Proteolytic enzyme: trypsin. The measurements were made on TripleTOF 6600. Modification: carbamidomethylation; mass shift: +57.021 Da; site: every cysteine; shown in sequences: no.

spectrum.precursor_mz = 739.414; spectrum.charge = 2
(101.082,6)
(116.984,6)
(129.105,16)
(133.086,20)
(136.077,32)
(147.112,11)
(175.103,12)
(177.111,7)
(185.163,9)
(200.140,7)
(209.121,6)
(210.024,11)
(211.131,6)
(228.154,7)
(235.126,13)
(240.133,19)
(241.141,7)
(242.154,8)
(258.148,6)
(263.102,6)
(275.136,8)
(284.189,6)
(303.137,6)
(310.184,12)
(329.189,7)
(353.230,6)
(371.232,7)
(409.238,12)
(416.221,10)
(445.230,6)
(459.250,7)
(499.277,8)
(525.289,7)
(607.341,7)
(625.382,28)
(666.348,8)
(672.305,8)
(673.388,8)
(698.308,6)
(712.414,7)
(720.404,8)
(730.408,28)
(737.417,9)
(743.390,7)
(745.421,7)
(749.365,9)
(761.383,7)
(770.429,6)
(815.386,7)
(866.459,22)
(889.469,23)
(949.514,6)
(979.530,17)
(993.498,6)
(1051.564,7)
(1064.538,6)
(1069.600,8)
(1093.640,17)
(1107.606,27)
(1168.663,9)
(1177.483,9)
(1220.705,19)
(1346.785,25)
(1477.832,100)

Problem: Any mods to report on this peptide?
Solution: No modification to report.

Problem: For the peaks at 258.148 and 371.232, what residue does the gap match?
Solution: It works out to 113.084, which fits leucine or isoleucine (L/I) (residue mass 113.084).

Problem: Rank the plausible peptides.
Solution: EKLQLETNIVYK
Probability: 99%

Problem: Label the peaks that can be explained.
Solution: 136.077 (Imm-Y), 147.112 (y1), 240.133 (b2-H2O), 258.148 (b2), 371.232 (b3), 409.238 (y3), 720.404 (y6-NH3), 730.408 (prec-H2O^2), 737.417 (y6), 866.459 (y7), 979.530 (y8), 1051.564 (b9-H2O), 1069.600 (b9), 1107.606 (y9), 1168.663 (b10), 1220.705 (y10), 1477.832 (prec)